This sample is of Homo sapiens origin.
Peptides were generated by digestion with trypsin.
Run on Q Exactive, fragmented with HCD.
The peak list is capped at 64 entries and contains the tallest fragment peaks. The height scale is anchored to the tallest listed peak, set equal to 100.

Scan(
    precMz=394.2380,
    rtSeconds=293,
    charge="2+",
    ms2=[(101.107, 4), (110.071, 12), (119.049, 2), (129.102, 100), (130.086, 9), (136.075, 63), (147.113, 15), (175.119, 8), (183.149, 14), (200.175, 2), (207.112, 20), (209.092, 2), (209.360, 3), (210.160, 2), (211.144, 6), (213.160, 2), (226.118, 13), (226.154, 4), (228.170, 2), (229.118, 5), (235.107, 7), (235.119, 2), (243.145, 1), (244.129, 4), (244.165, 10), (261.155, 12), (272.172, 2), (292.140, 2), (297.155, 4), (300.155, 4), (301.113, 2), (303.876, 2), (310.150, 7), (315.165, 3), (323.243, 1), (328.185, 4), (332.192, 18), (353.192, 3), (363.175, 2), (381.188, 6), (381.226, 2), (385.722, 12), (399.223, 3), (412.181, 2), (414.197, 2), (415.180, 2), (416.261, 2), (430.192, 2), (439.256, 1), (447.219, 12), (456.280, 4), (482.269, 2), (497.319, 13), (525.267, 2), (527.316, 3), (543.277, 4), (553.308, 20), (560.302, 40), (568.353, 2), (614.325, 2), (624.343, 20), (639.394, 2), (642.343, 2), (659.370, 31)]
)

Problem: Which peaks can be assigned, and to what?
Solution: 147.11 = y1, 261.16 = y2, 332.19 = y3, 447.22 = y4, 560.30 = y5, 659.37 = y6, 228.17 = b2, 456.28 = b4, 527.32 = b5, 129.10 = y1-H2O, 130.09 = y1-NH3, 243.15 = y2-H2O, 244.13 = y2-NH3, 315.17 = y3-NH3, 430.19 = y4-NH3, 543.28 = y5-NH3, 642.34 = y6-NH3, 210.16 = b2-H2O, 211.14 = b2-NH3, 323.24 = b3-H2O, 439.26 = b4-NH3, 101.11 = a1, 200.18 = a2, 385.72 = prec-NH3^2, 300.16 = int(LDA), 301.11 = int(DAN), 328.19 = int(VLD), 399.22 = int(VLDA), 414.20 = int(LDAN)

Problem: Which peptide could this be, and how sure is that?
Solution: KVLDANK (prob. 99%)

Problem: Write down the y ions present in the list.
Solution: y1, y2, y3, y4, y5 and y6.

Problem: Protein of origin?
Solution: Cytosolic iron-sulfur assembly component 3 (CIAO3, Q9H6Q4), residues 96 to 102.

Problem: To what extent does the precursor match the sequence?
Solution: The m/z calculates to 394.2373, so the error is +1.9 ppm.

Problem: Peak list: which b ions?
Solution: b2, b4 and b5.